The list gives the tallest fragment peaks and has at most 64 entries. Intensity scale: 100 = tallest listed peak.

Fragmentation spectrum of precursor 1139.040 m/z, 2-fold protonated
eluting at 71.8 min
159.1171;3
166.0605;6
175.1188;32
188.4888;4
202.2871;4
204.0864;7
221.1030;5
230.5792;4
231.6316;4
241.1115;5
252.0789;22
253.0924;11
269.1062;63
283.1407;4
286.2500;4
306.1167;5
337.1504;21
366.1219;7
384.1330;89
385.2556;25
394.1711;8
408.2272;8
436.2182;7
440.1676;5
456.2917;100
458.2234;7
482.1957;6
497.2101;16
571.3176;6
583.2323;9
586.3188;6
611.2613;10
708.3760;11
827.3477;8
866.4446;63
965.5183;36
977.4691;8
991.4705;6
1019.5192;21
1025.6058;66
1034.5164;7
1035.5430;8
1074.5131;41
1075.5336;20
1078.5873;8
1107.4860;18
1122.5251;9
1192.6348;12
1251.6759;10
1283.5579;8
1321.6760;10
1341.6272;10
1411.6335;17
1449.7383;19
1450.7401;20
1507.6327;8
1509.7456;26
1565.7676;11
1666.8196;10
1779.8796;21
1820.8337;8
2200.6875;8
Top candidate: MHDLNTDQENLVGTHDAPIR selected as M+1
Confidence: good
PTMs: none
Chemical formula: C94H150N30O34S
Intensity explained: 54%
From protein: Mitotic checkpoint protein BUB3 (BUB3, O43684)
Position in protein: 81-100
Protein's organism: Homo sapiens
Observed mass: 2276.065 Da (M+1 peak)
Peaks accounted for: y1 at 175.1188, a2 at 241.1115, internal-HD at 253.0924, b2 at 269.1062, b3-H2O at 366.1219, b3 at 384.1330, y3 at 385.2556, y4 at 456.2917, b4 at 497.2101, y5 at 571.3176, b5 at 611.2613, y6 at 708.3760, y8 at 866.4446, y9 at 965.5183, y10 at 1078.5873, y11 at 1192.6348, y12 at 1321.6760, y13 at 1449.7383, y13 M+1 at 1450.7401, y16 at 1779.8796

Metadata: Taxon: Homo sapiens. Conditions of this sample: material: colon mucosa biopsy; clinical group: rheumatoid arthritis, gastrointestinal healthy; method: label-free LC-MS/MS, Q Exactive Plus, positive DDA. The digesting enzyme was trypsin. For these spectra the fragmentation method was HCD.